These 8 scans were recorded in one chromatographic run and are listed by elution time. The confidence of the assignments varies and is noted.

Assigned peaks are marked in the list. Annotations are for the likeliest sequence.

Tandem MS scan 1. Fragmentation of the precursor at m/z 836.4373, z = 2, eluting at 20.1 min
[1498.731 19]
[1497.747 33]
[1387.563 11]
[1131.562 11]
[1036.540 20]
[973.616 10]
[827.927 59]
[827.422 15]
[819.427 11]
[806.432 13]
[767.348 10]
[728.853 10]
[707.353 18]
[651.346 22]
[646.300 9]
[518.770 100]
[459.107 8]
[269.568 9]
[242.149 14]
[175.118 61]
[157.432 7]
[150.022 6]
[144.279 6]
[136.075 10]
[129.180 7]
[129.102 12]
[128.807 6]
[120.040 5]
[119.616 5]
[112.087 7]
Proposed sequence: no confident match
Observed mass: 1670.860 Da

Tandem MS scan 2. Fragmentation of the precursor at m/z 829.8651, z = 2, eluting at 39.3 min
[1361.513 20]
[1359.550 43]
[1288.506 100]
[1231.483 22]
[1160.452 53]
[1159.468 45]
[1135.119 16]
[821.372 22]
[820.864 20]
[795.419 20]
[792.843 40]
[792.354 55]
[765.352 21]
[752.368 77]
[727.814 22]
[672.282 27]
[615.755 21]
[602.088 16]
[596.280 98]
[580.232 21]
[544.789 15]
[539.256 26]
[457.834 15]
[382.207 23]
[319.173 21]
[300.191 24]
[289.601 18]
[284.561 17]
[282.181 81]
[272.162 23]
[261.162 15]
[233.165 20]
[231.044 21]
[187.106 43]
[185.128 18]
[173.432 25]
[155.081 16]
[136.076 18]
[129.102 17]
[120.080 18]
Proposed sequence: none found
Observed mass: 1657.716 Da

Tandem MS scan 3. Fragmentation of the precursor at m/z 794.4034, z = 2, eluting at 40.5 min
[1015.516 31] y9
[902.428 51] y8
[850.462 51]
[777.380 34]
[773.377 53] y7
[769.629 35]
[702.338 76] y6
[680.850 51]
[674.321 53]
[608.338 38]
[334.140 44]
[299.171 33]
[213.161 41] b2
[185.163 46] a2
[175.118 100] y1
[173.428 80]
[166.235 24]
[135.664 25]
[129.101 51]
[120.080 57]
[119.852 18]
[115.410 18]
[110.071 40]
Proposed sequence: VLSDSALEAPEATER, 0.90
Modifications: none | Chemical formula: C66H110N18O27 | Calculated monoisotopic mass: 1586.7788 Da | Mass error: +8.5 ppm | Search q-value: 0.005 | Observed mass: 1586.792 Da | Residues whose order the peaks leave open: V1-L2, S3-A6, P10-E14

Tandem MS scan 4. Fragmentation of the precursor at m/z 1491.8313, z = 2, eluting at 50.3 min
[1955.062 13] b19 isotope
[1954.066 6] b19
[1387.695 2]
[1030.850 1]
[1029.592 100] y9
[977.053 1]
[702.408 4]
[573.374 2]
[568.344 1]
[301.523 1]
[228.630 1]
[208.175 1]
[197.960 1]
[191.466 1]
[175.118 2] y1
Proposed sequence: LHTASDLLGNHSLGLPLITALVGSRDRR, 0.55; none of these, 0.45
Observed mass: 2981.648 Da

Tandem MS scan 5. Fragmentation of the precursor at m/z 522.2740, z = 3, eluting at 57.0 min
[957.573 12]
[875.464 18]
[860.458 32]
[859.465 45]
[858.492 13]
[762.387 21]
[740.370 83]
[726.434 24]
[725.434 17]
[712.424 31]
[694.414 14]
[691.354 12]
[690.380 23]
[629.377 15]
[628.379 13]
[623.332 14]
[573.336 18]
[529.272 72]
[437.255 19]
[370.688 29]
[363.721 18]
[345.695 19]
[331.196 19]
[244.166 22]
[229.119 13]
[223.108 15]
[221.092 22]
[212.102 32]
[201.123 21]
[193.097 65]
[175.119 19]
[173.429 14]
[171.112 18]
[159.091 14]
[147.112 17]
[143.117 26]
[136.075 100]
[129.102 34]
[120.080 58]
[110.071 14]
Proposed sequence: unassigned
Observed mass: 1563.800 Da

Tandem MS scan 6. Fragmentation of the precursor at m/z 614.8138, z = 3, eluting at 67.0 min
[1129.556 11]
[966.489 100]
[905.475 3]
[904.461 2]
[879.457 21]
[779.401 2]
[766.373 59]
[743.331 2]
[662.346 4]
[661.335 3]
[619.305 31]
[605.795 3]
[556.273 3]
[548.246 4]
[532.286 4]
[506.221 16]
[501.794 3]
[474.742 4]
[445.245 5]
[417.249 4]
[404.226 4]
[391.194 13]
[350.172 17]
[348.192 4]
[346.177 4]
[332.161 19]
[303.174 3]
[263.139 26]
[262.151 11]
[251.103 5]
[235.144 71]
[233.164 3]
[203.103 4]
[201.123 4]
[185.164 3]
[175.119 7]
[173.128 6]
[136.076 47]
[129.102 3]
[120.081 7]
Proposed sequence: no reliable match
Observed mass: 1841.420 Da
Seems to contain ions of: VYSLFLDESR [z=2] - y1 175.119, y2 262.151, b2 263.139, b3 350.172, y3 391.194, y4 506.221, y5 619.305, y6 766.373, y7 879.457, y8 966.489, y9 1129.556

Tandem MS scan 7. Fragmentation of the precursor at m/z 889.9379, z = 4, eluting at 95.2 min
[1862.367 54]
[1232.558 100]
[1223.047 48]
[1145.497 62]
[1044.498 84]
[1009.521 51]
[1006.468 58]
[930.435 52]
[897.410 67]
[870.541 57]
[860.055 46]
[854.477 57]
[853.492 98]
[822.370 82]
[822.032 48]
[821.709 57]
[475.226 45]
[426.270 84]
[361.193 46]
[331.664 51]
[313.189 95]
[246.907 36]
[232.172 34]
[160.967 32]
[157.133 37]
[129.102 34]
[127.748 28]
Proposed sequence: unassigned
Observed mass: 3555.722 Da

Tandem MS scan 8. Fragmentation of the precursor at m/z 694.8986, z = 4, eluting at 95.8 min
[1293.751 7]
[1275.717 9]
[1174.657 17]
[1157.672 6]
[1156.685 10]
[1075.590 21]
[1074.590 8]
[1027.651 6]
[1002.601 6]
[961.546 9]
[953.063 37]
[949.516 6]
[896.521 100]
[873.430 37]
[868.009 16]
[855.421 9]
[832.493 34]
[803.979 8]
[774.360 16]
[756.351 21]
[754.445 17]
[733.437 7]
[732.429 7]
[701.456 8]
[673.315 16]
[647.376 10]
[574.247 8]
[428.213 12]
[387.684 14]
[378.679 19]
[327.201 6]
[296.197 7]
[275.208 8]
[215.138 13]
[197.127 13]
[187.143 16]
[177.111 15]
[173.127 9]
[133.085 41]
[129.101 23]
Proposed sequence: no confident match
Observed mass: 2775.565 Da

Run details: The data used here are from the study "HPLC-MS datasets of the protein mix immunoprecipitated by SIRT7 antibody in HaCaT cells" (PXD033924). The sample material stems from Homo sapiens. Sample details: strain: HaCaT; material: keratinocyte cell lysate; medium: DMEM with 10% fetal bovine serum. Proteins were proteolysed with trypsin. MS instrument: Orbitrap Fusion | fragmentation: HCD.